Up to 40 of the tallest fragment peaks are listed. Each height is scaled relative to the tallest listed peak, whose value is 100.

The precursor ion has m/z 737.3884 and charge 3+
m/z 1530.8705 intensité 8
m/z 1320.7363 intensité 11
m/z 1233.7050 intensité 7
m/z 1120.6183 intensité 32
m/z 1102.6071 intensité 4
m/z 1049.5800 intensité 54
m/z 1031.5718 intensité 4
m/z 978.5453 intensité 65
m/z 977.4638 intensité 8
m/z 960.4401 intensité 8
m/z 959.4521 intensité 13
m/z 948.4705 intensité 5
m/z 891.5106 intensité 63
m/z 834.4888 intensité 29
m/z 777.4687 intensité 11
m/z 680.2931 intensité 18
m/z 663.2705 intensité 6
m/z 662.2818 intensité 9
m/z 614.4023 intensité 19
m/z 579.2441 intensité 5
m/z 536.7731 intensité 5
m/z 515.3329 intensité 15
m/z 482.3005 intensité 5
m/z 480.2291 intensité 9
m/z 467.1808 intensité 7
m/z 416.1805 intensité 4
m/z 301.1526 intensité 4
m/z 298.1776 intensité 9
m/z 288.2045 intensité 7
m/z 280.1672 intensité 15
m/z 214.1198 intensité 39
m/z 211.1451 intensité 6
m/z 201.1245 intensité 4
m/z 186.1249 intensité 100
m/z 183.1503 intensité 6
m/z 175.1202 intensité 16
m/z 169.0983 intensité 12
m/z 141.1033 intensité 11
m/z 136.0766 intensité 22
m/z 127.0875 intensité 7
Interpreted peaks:
175.1202  y1
288.2045  y2
515.3329  y4
614.4023  y5
777.4687  y6
834.4888  y7
891.5106  y8
978.5453  y9
1049.5800  y10
1120.6183  y11
1233.7050  y12
1320.7363  y13
1530.8705  y15
214.1198  b2
301.1526  b3
416.1805  b4
579.2441  b5
680.2931  b6
977.4638  b9
1031.5718  y10-H2O
1102.6071  y11-H2O
662.2818  b6-H2O
663.2705  b6-NH3
959.4521  b9-H2O
960.4401  b9-NH3
186.1249  a2
183.1503  PL-CO internal
201.1245  LS internal
211.1451  PL internal
280.1672  PLS-H2O internal
298.1776  PLS internal
467.1808  SDYT internal
482.3005  PLSLA internal
136.0766  Y immonium
Assignment: NVSDYTPLSLAASGGYVNIIR
Conf.: near certain
Mods: none
Chemical formula: C98H156N26O32
Precursor error: +2.5 ppm
Matched intensity: 93%
Bonds covered: 17 of 20
Protein match: Ankyrin repeat domain-containing protein 17 isoform X1 (LOC113496677, A0A7E5VUF2)
Position in protein: 1355-1375
Measured neutral mass: 2209.143 Da

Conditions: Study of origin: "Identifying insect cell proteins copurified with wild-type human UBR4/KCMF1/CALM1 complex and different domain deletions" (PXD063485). Origin (species): Trichoplusia ni. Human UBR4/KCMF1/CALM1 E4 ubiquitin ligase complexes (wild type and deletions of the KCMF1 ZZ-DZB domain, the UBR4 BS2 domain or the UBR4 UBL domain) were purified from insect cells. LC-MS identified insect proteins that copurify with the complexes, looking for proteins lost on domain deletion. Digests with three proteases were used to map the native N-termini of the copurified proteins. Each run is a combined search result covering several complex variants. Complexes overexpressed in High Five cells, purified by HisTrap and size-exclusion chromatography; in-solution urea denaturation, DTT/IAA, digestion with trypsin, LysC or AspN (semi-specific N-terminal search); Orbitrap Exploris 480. Sample details: strain: High Five cells; material: purified recombinant human UBR4/KCMF1/CALM1 complex with copurified insect proteins; extract: HisTrap affinity and size-exclusion purification. Digest: trypsin. Data were collected with HCD fragmentation on Orbitrap Exploris 480.